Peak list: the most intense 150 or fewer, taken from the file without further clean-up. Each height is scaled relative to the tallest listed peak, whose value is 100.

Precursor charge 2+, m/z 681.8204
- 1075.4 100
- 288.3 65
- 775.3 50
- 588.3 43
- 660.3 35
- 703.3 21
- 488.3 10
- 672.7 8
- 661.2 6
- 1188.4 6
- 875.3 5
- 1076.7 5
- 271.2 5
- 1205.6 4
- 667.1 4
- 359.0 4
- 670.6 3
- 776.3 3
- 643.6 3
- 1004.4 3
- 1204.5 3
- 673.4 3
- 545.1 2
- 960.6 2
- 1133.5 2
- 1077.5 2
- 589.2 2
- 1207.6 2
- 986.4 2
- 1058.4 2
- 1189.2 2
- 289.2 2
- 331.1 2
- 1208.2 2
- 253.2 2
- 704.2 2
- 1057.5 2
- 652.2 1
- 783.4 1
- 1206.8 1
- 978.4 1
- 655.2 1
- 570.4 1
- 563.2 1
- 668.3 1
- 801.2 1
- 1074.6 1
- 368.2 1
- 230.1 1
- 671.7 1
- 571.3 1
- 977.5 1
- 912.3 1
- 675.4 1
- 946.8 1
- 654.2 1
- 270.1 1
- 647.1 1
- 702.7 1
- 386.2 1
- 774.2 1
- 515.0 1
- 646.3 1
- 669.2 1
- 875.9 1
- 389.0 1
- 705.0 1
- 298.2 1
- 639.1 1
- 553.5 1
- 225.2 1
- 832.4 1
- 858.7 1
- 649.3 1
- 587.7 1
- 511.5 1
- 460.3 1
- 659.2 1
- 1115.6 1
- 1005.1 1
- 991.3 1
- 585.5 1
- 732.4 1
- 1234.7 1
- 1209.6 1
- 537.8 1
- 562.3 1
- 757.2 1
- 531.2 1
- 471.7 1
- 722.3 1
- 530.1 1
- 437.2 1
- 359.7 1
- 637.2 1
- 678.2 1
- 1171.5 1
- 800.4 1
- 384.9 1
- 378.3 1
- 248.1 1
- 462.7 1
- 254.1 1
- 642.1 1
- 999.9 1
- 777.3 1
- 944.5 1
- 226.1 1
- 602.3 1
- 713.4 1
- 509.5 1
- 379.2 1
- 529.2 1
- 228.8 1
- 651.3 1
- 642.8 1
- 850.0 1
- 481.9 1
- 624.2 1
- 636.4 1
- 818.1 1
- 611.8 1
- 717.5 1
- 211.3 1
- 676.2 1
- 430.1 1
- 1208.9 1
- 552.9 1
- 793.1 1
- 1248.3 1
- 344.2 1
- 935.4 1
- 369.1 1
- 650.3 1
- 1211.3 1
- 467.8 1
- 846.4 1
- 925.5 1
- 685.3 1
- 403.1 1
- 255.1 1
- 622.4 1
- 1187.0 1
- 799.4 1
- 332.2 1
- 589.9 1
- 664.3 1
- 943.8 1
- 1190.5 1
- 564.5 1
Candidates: {"[+229.1629]-EEGDDGQDLR": 0.99}
Elemental formula: C51[13C]4H88N15[15N]O24
Error: +0.0 ppm
Bond coverage: 7 of 9
Measured neutral mass: 1361.626 Da
Identified fragments: 288.3: y2; 588.3: y5; 703.3: y6; 875.3: y8; 1004.4: y9; 359.0: b1; 488.3: b2; 545.1: b3; 660.3: b4; 775.3: b5; 1075.4: b8; 1188.4: b9; 271.2: y2-NH3; 672.7: p-H2O++; 589.2: y5 iso1; 661.2: b4 iso1; 704.2: y6 iso1; 776.3: b5 iso1

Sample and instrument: Species listed for the study: Homo sapiens and Mus musculus. Conditions of this sample: material: sorted blood reticulocytes; method: TMT multiplexed, SPS-MS3 with FAIMS; fraction: BPRP fraction 01. Digestion protease: trypsin. Precursor fragmentation: CID. Fragments were measured at unit resolution, so match them within 0.5 m/z.